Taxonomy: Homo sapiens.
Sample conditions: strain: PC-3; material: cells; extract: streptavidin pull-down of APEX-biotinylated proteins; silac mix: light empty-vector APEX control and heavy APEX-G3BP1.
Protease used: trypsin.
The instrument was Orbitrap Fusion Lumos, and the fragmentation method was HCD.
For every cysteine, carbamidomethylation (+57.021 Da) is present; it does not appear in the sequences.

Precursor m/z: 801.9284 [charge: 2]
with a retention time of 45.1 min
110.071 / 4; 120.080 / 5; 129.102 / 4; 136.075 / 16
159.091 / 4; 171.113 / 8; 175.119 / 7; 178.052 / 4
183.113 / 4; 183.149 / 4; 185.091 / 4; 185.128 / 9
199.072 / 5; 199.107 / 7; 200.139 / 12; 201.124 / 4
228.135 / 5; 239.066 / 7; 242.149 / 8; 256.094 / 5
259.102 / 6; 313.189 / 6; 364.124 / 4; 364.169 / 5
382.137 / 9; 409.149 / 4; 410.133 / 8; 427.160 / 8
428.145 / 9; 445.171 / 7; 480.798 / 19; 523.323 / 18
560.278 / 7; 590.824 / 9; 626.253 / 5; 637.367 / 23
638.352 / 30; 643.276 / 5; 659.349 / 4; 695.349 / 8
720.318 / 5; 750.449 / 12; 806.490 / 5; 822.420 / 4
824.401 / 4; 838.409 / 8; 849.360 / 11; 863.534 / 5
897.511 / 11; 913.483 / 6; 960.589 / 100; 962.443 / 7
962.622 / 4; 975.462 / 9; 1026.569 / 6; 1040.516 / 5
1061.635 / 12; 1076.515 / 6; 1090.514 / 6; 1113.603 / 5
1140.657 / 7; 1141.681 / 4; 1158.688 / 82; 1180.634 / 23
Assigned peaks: 171.113 = int(PT-CO) | 185.128 = y(1) | 199.107 = int(PT) | 200.139 = int(IN-CO) | 228.135 = int(IN) | 242.149 = y(2) | 256.094 = b(3)-H2O | 259.102 = int(SGN) | 313.189 = y(3) | 427.160 = b(5)-H2O | 428.145 = b(5)-NH3 | 445.171 = b(5) | 480.798 = y(9)²⁺ | 523.323 = y(5) | 637.367 = y(6) | 643.276 = b(7) | 750.449 = y(7) | 863.534 = y(8) | 960.589 = y(9) | 1061.635 = y(10) | 1158.688 = y(11)
Proposed sequence: EGSGNPTPLINPLAGR[+10.0083], almost certain
Formula: C62[13C]6H113N17[15N]4O23
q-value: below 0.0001
Source protein: CCR4-NOT transcription complex subunit 2 (CNOT2, Q9NZN8)
Protein's organism: Homo sapiens
Residues the ladder does not order: E1-N5, P12-L13